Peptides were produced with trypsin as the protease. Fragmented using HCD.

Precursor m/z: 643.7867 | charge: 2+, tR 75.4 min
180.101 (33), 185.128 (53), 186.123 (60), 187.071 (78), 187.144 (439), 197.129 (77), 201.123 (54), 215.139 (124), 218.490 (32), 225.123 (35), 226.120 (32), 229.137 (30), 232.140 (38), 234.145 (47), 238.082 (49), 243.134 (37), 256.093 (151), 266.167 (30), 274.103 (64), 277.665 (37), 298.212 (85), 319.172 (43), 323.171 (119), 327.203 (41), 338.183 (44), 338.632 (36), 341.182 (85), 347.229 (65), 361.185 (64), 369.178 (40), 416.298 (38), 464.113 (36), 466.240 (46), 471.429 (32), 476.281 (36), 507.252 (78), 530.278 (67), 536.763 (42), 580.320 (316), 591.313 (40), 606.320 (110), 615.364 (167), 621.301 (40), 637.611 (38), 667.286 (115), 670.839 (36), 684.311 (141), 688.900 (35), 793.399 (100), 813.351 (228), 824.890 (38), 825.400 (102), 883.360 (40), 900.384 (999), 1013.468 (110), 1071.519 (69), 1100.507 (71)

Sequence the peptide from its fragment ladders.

Taking the precursor at m/z 643.7867 with its charge of 2+, we get a neutral mass of 1285.559 Da.

From a start of water plus a proton (19.018), the y ions read from the C-terminal end:
y2 338.183: +319.165 = possibly R + Y (order not shown)
y3 466.240: +128.057 = Q
y? 684.311: +218.071 = possibly A + M(+15.99), or M + S (order not shown)
y? 813.351: +129.040 = E
y? 900.384: +87.033 = S
y? 1013.468: +113.084 = L/I
y? 1100.507: +87.039 = S
End of the y ladder to MH+: 186.06 = possibly A + D, or E + G (order not shown)

b series | from N-terminus | start H+ (1.007):
b? 187.071: +186.064 = possibly W, or A + D, or E + G (order not shown)
b? 274.103: +87.032 = S

Together the steps give [gap 186.064]SLSE[gap 218.071]Q[gap 319.165], with each open stretch written as its mass. Leu and Ile weigh the same, so both are written L.

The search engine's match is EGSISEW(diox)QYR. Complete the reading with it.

Gap 186.064 -> EG (186.064)
Gap 218.071 -> W(diox) (218.069)
Gap 319.165 -> YR (319.164)
The whole peptide comes to 1285.557 Da, against 1285.559 measured.

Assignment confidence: 0.90
Assigned peaks: y2 at 338.18 | y3 at 466.24 | y4 at 684.31 | y5 at 813.35 | y6 at 900.38 | y7 at 1013.47 | y8 at 1100.51 | b2 at 187.07 | b3 at 274.10 | y4-NH3 at 667.29 | y6-NH3 at 883.36 | b3-H2O at 256.09 | b4-H2O at 369.18 | int. SI at 201.12